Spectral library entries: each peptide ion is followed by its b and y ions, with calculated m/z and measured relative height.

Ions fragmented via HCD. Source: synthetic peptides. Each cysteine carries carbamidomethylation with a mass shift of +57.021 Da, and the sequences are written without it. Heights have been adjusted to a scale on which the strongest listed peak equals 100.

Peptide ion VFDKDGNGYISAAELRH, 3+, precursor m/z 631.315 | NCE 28
156.0768 100 y1+
247.1441 6 b2+
312.1779 6 y2+
313.1745 6 y5++
348.6930 8 y6++
362.1711 5 b3+
392.2090 13 y7++
425.2619 11 y3+
448.7511 12 y8++
498.7247 4 b9++
554.3045 22 y4+
598.7828 6 b11++
625.3416 43 y5+
644.3256 9 y12++
696.3787 24 y6+
701.8391 5 y13++
776.3574 4 b7+
783.4108 79 y7+
823.4001 15 y15++
833.3788 21 b8+
868.9338 6 b16++
896.4948 15 y8+
896.9343 10 y16++
996.4421 23 b9+
1109.5262 5 b10+

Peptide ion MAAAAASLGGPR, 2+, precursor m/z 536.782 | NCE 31
175.1190 29 y1+
203.0849 71 b2+
272.1717 16 y2+
274.1220 84 b3+
329.1932 9 y3+
345.1591 24 b4+
364.7061 2 y8++
386.2146 31 y4+
416.1962 12 b5+
435.7432 2 y10++
487.2333 4 b6+
499.2987 19 y5+
586.3307 54 y6+
657.3679 87 y7+
728.4050 100 y8+
799.4421 68 y9+
870.4792 78 y10+
941.5163 23 y11+

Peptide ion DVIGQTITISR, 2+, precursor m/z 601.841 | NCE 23
175.1190 2 y1+
215.1026 44 b2+
262.1510 11 y2+
328.1867 23 b3+
375.2350 5 y3+
385.2082 9 b4+
409.7402 4 y7++
438.2509 1 y8++
476.2827 21 y4+
494.7929 64 y9++
513.2667 6 b5+
589.3668 14 y5+
614.3144 6 b6+
690.4145 32 y6+
727.3985 3 b7+
818.4730 17 y7+
828.4462 2 b8+
875.4945 100 y8+
941.5302 1 b9+
988.5786 28 y9+